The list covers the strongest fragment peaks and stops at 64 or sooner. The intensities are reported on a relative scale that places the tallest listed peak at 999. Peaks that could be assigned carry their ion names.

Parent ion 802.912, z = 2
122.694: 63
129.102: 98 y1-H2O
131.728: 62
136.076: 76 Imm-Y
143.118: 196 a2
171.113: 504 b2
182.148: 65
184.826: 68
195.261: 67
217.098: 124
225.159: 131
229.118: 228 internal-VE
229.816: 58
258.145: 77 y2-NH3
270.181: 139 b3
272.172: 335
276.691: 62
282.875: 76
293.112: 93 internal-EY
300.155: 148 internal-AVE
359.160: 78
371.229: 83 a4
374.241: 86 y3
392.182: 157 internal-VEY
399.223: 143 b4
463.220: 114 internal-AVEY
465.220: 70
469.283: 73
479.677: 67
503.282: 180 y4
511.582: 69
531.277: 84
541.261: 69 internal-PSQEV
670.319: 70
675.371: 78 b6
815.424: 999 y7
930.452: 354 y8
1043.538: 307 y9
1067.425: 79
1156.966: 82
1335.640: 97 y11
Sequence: VAVEYLDPSQEVQK
Estimated probability: 99%
Next best: nothing close
Modified residues: none
Chemical formula: C71H113N17O25
Explained intensity: 70%
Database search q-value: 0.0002
Source protein: Mitotic checkpoint protein BUB3 (BUB3, A0A671Y7E4)
Observed mass: 1603.809 Da

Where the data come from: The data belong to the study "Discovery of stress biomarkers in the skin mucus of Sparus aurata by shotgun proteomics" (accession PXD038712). Species sampled: Sparus aurata. Proteins were proteolysed with trypsin. The instrument was Q Exactive.